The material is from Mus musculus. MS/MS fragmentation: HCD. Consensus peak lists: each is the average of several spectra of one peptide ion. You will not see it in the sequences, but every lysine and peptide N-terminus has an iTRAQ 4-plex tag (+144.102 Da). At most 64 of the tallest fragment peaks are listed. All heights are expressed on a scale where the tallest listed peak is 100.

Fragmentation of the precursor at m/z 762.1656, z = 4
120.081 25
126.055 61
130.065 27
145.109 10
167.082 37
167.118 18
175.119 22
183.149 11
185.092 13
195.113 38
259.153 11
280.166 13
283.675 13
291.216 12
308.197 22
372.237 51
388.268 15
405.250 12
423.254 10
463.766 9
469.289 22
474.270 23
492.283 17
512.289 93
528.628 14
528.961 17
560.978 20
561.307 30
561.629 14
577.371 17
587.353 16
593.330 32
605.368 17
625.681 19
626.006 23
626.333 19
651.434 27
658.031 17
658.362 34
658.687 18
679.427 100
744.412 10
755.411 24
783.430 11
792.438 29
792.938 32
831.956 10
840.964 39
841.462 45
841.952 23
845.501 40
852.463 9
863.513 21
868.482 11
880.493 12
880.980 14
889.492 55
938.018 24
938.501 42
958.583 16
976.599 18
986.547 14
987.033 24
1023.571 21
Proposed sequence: NLPPLPSLPPPPPPLPSS(+79.97)PPPTSVNRR
Certainty: 0.80
Competing matches: NLPPLPSLPPPPPPLPS(+79.97)SPPPTSVNRR - 0.15
Ions assigned (first sequence):
| m/z | ion |
|---|---|
| 145.11 | cleaved tag |
| 167.08 | internal-PS-H2O |
| 167.12 | internal-PP-CO |
| 175.12 | y1 |
| 185.09 | internal-PS |
| 195.11 | internal-PP |
| 259.15 | b1 |
| 308.20 | internal-LPP |
| 372.24 | b2 |
| 405.25 | internal-PPLP |
| 463.77 | y8^2 |
| 469.29 | b3 |
| 492.28 | internal-PPLPS |
| 512.29 | y9^2 |
| 605.37 | internal-PPLPSL |
| 651.43 | a5 |
| 679.43 | b5 |
| 792.44 | y15-H3PO4^2 |
| 792.94 | y15-H3PO4^2 iso1 |
| 840.96 | y16-H3PO4^2 |
| 841.46 | y16-H3PO4^2 iso1 |
| 841.95 | y16-H3PO4^2 iso2 |
| 845.50 | b7-H2O |
| 863.51 | b7 |
| 889.49 | y17-H3PO4^2 |
| 938.02 | y18-H3PO4^2 |
| 958.58 | b8-H2O |
| 976.60 | b8 |
| 986.55 | y19-H3PO4^2 |
| 987.03 | y19-H3PO4^2 iso1 |
| 1023.57 | y9 |